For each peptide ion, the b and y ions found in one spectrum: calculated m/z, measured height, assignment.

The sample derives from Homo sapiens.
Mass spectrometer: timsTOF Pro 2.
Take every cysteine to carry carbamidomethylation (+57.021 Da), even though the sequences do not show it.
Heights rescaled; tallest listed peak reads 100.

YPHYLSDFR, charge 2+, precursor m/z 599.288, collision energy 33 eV
261.123	92 "b2"
322.187	73 "y2"
398.182	84 "b3"
561.246	44 "b4"
637.330	78 "y5"
761.362	100 "b6"
800.394	42 "y6"
876.389	34 "b7"
937.453	21 "y7"
1034.505	45 "y8"

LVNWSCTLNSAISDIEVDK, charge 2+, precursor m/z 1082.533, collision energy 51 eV
327.203	39 "b3"
361.208	100 "y3"
490.251	77 "y4"
513.282	70 "b4"
600.314	42 "b5"
603.335	38 "y5"
718.362	36 "y6"
760.345	37 "b6"
805.394	99 "y7"
861.392	48 "b7"
918.478	70 "y8"
974.476	46 "b8"
989.515	5 "y9"
1076.547	59 "y10"
1190.590	49 "y11"
1303.674	22 "y12"
1404.722	38 "y13"
1564.752	36 "y14"
1651.784	16 "y15"

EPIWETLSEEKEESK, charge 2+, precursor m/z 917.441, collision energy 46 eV
363.187	100 "y3"
526.266	86 "b4"
620.325	50 "y5"
655.309	39 "b5"
749.368	75 "y6"
756.356	76 "b6"
869.440	51 "b7"
878.410	93 "y7"
965.442	46 "y8"
1078.526	32 "y9"
1179.574	28 "y10"
1308.617	85 "y11"
1471.695	55 "b12"
1494.696	50 "y12"
1687.770	61 "b14"

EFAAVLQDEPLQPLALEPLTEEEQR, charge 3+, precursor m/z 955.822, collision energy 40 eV
277.118	43 "b2"
348.155	48 "b3"
419.193	27 "b4"
432.220	40 "y3"
501.249	100 "y8(2+)"
518.261	97 "b5"
561.263	27 "y4"
565.770	43 "y9(2+)"
631.345	32 "b6"
690.305	8 "y5"
759.404	30 "b7"
762.899	52 "y13(2+)"
791.353	3 "y6"
874.430	22 "b8"
904.437	43 "y7"
1001.490	36 "y8"
1003.473	18 "b9"
1130.532	45 "y9"
1213.610	37 "b11"
1243.616	33 "y10"
1314.654	27 "y11"
1341.668	20 "b12"
1524.790	10 "y13"

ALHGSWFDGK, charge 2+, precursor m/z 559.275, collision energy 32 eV
185.128	17 "b2"
204.134	41 "y2"
319.161	71 "y3"
322.187	71 "b3"
466.230	100 "y4"
652.309	66 "y5"
652.320	63 "b6"
739.341	29 "y6"
796.362	86 "y7"
799.389	80 "b7"
914.416	26 "b8"
933.421	35 "y8"

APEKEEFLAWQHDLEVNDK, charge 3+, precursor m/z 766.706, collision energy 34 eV
416.198	100 "b7(2+)"
475.251	79 "y4"
508.258	54 "b9(2+)"
549.265	71 "y9(2+)"
604.294	58 "y5"
642.304	70 "y10(2+)"
677.823	59 "y11(2+)"
717.378	55 "y6"
733.857	65 "b12(2+)"
791.370	86 "b13(2+)"
831.388	40 "b7"
832.405	51 "y7"
847.912	59 "b14(2+)"
912.434	77 "b15(2+)"
944.472	44 "b8"
969.464	48 "y8"
1000.989	79 "y16(2+)"
1015.509	67 "b9"
1018.989	61 "b17(2+)"
1065.510	53 "y17(2+)"
1076.503	58 "b18(2+)"
1097.522	30 "y9"
1114.037	53 "y18(2+)"
1201.589	6 "b10"

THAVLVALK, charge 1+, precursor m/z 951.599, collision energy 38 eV
409.219	100 "b4"
522.303	76 "b5"
543.386	37 "y5"
621.372	26 "b6"
692.409	52 "b7"
713.492	52 "y7"
805.493	63 "b8"

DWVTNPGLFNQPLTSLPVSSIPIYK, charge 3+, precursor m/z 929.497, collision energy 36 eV
302.114	48 "b2"
401.182	94 "b3"
502.230	31 "b4"
502.295	100 "y9(2+)"
520.313	70 "y4"
616.273	50 "b5"
633.397	51 "y5"
757.945	82 "y14(2+)"
770.347	34 "b7"
807.461	90 "y7"
883.431	38 "b8"
906.529	43 "y8"
1003.582	24 "y9"
1030.499	34 "b9"
1086.109	64 "y20(2+)"
1203.698	13 "y11"
1272.601	42 "b11"
1304.746	53 "y12"
1514.883	54 "y14"

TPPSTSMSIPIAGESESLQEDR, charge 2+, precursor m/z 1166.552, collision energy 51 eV
296.160	67 "b3"
419.188	64 "y3"
547.247	64 "y4"
702.313	72 "b7"
789.345	38 "b8"
902.429	60 "b9"
963.438	61 "y8"
1220.539	38 "y11"
1333.623	41 "y12"
1430.676	8 "y13"
1630.792	100 "y15"

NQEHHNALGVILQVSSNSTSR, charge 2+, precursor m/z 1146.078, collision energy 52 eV
372.151	52 "b3"
450.231	100 "y4"
509.210	89 "b4"
646.269	64 "b5"
738.338	79 "y7"
760.312	73 "b6"
831.349	34 "b7"
837.406	71 "y8"
944.433	72 "b8"
1078.549	85 "y10"
1191.633	48 "y11"
1326.691	59 "b12"
1347.723	8 "y13"
1460.807	52 "y14"

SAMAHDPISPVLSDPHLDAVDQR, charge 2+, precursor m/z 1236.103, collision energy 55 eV
303.178	67 "y2"
498.213	78 "b5"
588.310	48 "y5"
613.240	72 "b6"
710.293	34 "b7"
823.377	59 "b8"
910.409	67 "b9"
1050.533	100 "y9"
1165.560	58 "y10"
1219.614	49 "b12"
1421.673	40 "b14"

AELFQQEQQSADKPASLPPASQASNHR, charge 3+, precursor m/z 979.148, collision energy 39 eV
532.765	45 "y10(2+)"
716.868	43 "y14(2+)"
717.357	62 "b6"
780.916	65 "y15(2+)"
799.381	40 "y7"
917.464	50 "y18(2+)"
936.460	88 "b17(2+)"
967.470	57 "y9"
981.493	45 "y19(2+)"
1064.523	100 "y10"
1102.516	38 "b9"
1375.612	19 "b12"